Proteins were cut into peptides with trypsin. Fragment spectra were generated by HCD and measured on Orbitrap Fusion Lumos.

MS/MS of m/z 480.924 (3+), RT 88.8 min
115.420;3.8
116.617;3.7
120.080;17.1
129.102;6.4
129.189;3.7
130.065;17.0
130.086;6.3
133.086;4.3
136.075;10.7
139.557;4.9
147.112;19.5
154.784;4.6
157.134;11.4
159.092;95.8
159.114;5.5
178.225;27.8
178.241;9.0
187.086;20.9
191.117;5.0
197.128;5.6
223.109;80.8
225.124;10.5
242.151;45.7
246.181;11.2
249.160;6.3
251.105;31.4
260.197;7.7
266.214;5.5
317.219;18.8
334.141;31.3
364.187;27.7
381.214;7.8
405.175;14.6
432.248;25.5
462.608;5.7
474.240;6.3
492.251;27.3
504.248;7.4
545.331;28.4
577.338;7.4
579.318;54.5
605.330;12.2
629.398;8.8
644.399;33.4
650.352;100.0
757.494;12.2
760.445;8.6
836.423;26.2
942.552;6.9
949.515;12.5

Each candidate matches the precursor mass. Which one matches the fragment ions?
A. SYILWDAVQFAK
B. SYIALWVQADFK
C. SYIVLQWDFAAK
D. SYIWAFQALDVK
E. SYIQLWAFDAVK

E (SYIQLWAFDAVK). Compare the matched b and y ions: 3 for A, 3 for B, 3 for C, 5 for D and 13 for E.

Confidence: secure
Ion assignments: 650.35 [y6+], 159.09 [W immonium], 223.11 [a2+], 579.32 [y5+], 242.15 [internal IQ], 251.11 [b2+], 334.14 [internal AFD], 364.19 [b3+], 492.25 [b4+], 836.42 [y7+], 432.25 [y4+], 147.11 [y1+], 317.22 [y3+], 120.08 [F immonium], 405.18 [internal AFDA], 949.52 [y8+], 605.33 [b5+], 246.18 [y2+], 136.08 [Y immonium], 577.34 [a5+], 129.10 [y1-H2O+], 474.24 [b4-H2O+], 130.09 [y1-NH3+], 159.11 [y3++]